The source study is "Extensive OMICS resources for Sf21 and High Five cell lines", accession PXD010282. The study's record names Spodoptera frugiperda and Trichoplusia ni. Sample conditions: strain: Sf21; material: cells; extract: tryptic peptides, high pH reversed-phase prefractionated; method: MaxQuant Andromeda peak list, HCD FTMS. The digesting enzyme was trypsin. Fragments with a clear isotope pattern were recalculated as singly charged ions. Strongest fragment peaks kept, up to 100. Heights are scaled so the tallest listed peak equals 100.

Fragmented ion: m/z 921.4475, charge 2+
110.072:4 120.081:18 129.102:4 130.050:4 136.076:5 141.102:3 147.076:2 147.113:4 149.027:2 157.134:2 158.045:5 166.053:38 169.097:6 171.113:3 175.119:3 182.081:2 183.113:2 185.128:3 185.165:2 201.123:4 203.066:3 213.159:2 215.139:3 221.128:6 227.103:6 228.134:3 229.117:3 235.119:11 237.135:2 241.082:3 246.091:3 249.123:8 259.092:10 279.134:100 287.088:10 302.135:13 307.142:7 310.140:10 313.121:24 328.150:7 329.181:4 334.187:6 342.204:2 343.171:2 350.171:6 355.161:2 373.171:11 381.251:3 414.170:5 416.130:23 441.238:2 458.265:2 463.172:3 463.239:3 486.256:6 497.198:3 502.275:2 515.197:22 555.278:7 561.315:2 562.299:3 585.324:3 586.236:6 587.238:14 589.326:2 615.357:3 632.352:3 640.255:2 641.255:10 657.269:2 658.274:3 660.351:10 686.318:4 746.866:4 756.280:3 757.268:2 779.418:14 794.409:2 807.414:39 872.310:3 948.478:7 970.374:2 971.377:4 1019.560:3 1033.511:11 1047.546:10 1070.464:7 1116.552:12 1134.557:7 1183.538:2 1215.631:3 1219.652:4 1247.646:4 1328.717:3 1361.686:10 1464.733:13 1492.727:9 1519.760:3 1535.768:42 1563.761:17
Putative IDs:
#1 RGEFVAFPETLNMAPY	very high
Monoisotopic mass: 1840.8818 Da
Share of listed intensity explained: 47%
Bond coverage: 10 of 15
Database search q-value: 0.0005
Organism: Spodoptera frugiperda
Termini: one end was not made by the enzyme
Matched peaks: y2 279.134 | a14 1535.768 | b7 807.414 | F immonium 120.081 | b14 1563.761 | a7 779.418 | a13 1464.733 | b10-H2O 1116.552 | b9 1033.511 | internal-PET-H2O 310.140 | b6 660.351 | b12 1361.686 | b13 1492.727 | b10 1134.557 | internal-PETLN 555.278 | internal-PET 328.150 | y3 350.171 | Y immonium 136.076 | internal-TLN 329.181 | a11 1219.652 | b11 1247.646 | internal-PETLNM 686.318 | b13^2 746.866 | a6 632.352 | internal-PETL 441.238 | y1 182.081 | b3 343.171